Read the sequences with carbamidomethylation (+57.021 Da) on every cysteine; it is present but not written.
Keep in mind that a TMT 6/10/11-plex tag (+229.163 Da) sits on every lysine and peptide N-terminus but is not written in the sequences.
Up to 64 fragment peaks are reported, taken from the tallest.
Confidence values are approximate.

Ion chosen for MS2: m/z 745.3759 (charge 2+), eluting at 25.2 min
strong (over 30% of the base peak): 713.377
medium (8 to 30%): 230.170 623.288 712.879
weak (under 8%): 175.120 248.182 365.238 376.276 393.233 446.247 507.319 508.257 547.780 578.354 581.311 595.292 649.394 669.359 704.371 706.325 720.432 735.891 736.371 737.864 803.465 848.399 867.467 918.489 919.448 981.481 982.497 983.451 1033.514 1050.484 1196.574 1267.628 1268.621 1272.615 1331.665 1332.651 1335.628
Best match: YDDM(ox)AAAMK
Confidence: 99%
PTMs: oxidation on M4; Precursor error: +0.9 ppm; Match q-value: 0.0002; Precursor neutral mass: 1488.737 Da
Peak assignments: tag ion (230.170) | a1 (365.238) | y1 (376.276) | b1 (393.233) | y2 (507.319) | b2 (508.257) | y3 (578.354) | a3 (595.292) | b3 (623.288) | y4 (649.394) | b4-CH4SO (706.325) | parent-CH4SO++ (713.377) | y5 (720.432) | parent-H2O++ (736.371) | y6-CH4SO (803.465) | b6-CH4SO (848.399) | y6 (867.467) | y7 (982.497) | b7 (983.451) | b8-CH4SO (1050.484)

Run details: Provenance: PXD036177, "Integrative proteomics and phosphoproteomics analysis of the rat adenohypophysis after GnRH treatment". organism=Rattus norvegicus. The sample: material: adenohypophysis; multiplexed conditions: negative control and GnRH (gonadorelin) treated. Digestion: trypsin. The mass spectrometer used was Q Exactive HF, with HCD as the fragmentation method.